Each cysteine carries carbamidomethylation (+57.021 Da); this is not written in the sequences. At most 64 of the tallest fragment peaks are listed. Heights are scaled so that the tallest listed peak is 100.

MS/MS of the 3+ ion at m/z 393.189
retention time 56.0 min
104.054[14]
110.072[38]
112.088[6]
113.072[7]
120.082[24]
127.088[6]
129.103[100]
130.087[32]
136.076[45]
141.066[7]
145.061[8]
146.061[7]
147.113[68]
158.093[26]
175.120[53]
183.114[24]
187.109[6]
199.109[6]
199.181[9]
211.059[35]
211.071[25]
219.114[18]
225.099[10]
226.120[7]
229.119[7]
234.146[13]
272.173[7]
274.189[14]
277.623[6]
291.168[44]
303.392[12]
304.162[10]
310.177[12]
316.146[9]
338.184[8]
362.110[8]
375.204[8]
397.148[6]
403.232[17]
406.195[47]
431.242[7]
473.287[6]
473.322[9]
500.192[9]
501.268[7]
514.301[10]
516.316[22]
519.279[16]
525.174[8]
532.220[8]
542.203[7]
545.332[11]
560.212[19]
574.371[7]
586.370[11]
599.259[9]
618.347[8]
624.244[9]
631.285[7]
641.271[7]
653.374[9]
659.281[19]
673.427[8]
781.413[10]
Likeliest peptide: DGSHYVIN[Deamidated]GSK, near certain
Mods: deamidation on N8
Molecular formula: C50H76N14O19
Intensity explained: 48%
Cleavages seen: 7 of 10
Observed mass: 1176.545 Da
Order not fixed by the main ion series: D1-H4
Fragment ions: y1-H2O (129.103), y1 (147.113), y4 (406.195), imm Y (136.076), y3 (291.168), imm H (110.072), y1-NH3 (130.087), b5 (560.212), b6 (659.281), y5 (519.279), y2 (234.146), y7 (781.413), a2 (145.061), a5 (532.220), y6 (618.347), b5-H2O (542.203), b6-H2O (641.271), a6 (631.285), y5-H2O (501.268), b4 (397.148)

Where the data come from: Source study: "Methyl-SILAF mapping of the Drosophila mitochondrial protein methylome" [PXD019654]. Sample origin: Drosophila melanogaster. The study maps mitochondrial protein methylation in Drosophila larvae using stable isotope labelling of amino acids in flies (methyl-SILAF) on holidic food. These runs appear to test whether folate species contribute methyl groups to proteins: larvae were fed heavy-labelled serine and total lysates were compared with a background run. Proteins were cut into peptides with trypsin. Fragmentation was carried out by HCD.